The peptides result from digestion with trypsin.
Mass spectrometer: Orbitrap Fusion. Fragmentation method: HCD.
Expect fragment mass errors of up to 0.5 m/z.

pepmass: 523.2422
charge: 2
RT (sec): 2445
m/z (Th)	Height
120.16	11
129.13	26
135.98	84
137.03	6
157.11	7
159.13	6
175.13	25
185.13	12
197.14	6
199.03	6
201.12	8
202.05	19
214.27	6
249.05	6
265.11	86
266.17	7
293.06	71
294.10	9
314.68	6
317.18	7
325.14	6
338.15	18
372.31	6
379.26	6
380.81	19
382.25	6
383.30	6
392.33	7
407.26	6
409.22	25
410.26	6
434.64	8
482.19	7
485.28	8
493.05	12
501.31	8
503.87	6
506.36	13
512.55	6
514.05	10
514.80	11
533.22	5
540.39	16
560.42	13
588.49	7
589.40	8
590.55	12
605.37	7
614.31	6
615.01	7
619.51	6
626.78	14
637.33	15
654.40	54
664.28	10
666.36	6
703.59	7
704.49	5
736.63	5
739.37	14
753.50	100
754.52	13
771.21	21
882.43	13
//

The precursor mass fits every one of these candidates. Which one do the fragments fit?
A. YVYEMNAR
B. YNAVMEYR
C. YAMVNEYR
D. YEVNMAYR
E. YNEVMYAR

It's D: YEVNMAYR. The b and y ion matches total 3 for A, 3 for B, 3 for C, 11 for D and 7 for E.

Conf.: 0.99
What each peak is:
| m/z | ion |
|---|---|
| 157.11 | y1-18 |
| 175.13 | y1 |
| 265.11 | a2 |
| 293.06 | b2 |
| 338.15 | y2 |
| 409.22 | y3 |
| 410.26 | y3 iso1 |
| 506.36 | b4 |
| 540.39 | y4 |
| 637.33 | b5 |
| 654.40 | y5 |
| 753.50 | y6 |
| 754.52 | y6 iso1 |
| 882.43 | y7 |